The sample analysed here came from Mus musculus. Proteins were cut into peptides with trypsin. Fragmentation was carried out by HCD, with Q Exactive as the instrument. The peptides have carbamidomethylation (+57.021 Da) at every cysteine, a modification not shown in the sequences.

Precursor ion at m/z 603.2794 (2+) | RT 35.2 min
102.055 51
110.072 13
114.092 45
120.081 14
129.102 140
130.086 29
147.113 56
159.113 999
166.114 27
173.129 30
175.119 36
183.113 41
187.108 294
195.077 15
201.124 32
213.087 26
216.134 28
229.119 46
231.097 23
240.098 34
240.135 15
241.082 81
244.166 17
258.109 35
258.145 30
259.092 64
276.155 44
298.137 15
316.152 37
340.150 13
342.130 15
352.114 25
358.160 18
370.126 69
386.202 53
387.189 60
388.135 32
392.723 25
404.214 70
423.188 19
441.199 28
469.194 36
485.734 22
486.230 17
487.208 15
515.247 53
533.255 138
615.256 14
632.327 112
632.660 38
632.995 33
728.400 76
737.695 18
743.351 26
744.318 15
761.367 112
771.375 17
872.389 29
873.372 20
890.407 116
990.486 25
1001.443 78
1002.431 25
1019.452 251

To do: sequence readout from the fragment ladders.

The uncharged mass of the precursor at m/z 603.2794 (2+) is 1204.544 Da.

y series | from C-terminus | start H2O + H+ (19.018):
y1 147.113: +128.095 = K
y2 276.155: +129.042 = E
y3 404.214: +128.059 = Q
y4 533.255: +129.041 = E
y5 632.327: +99.072 = V
y6 761.367: +129.040 = E
y7 890.407: +129.040 = E
y8 1019.452: +129.045 = E
The last y ion falls 186.10 short of MH+, which corresponds to maybe S + V; order not shown

We read the b series from the N-terminus, starting from a proton (1.007):
b2 187.108: +186.101 = maybe S + V; order not shown
b3 316.152: +129.044 = E

The steps fix (186.101 Da)EEEVEQEK, where a mass stands for residues that they leave open.

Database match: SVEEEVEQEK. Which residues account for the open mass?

- SV: calculated 186.100, observed 186.101
Peptide mass: 1204.546 Da (calculated).

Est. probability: 99%
Labelled peaks:
147.113  y1
276.155  y2
404.214  y3
533.255  y4
632.327  y5
761.367  y6
890.407  y7
1019.452  y8
187.108  b2
316.152  b3
129.102  y1-H2O
130.086  y1-NH3
258.145  y2-H2O
386.202  y3-H2O
387.189  y3-NH3
515.247  y4-H2O
743.351  y6-H2O
872.389  y7-H2O
873.372  y7-NH3
1001.443  y8-H2O
1002.431  y8-NH3
298.137  b3-H2O
159.113  a2
201.124  int(VE-CO)
229.119  int(VE)
231.097  int(EE-CO)
240.098  int(EQ-H2O)
241.082  int(EE-H2O)
258.109  int(EQ)
259.092  int(EE)
340.150  int(VEE-H2O)
358.160  int(VEE)
370.126  int(EEE-H2O)
388.135  int(EEE)
102.055  imm(E)